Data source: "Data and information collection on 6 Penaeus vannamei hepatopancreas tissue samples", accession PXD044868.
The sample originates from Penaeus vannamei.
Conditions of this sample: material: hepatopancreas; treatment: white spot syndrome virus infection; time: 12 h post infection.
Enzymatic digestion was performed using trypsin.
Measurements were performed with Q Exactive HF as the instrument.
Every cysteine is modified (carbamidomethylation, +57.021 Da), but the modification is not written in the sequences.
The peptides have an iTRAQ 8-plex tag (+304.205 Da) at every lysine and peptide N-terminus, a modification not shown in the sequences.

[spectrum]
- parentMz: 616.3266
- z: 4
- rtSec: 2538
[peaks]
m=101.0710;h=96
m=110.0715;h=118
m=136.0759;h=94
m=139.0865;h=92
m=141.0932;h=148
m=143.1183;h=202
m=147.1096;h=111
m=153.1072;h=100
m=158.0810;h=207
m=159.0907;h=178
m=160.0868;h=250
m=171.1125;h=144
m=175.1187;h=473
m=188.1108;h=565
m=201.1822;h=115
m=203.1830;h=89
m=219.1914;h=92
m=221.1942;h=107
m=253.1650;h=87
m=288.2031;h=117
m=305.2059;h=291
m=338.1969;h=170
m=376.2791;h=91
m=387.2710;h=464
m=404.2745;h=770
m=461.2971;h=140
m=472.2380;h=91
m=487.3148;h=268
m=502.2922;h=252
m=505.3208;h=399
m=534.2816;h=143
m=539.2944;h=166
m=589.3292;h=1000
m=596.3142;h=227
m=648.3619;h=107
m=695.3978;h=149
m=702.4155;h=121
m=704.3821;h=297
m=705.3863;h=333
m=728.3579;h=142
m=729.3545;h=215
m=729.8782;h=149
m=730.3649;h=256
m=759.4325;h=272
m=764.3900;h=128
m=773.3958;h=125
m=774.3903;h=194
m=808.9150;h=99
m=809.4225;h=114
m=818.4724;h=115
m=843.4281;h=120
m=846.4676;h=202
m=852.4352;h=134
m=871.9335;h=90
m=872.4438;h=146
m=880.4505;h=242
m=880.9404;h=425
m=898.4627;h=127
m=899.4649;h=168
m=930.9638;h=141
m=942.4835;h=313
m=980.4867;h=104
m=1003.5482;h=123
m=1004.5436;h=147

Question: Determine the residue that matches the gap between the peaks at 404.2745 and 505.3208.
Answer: Delta = 101.0463; match: threonine (T) (residue mass 101.0477).

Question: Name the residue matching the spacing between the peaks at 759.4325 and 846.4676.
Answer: A residue mass of 87.0320, that of serine (S), matches the observed gap of 87.0351.

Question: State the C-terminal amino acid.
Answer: R, that is, arginine.

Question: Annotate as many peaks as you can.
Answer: y1 +R = 175.1187, y2 +L = 288.2031, y3 +V = 387.2710, y4 +D = 502.2922, y5 +S = 589.3292, y6 +I = 702.4155, y7 +G = 759.4325, y8 +S = 846.4676, y10 +SA = 1004.5436, y14++ = 730.3649, y17++ +GWG = 880.4505, y18++ +T = 930.9638, b1 +V = 404.2745, b2 +T = 505.3208, b7 = 1003.5482, b11++ = 729.8782, b12++ +S = 773.3958, b13++ +A = 808.9150, b14++ +S = 852.4352, b15++ +G = 880.9404, b2-H2O = 487.3148, b12-H2O++ = 764.3900, b14-H2O++ = 843.4281, b15-H2O++ = 871.9335, b15-NH3++ = 872.4438, a1 = 376.2791, internal GI-CO = 143.1183, internal GI = 171.1125, imm(W) = 159.0907, b13++ iso1 = 809.4225

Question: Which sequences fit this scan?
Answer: VTPTGWGRPSDSASGISDVLR
Confidence: almost certain, 99%

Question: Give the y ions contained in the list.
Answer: y1, y2, y3, y4, y5, y6, y7, y8, y10, y14, y17 and y18.

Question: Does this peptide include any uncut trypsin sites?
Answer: Zero missed sites.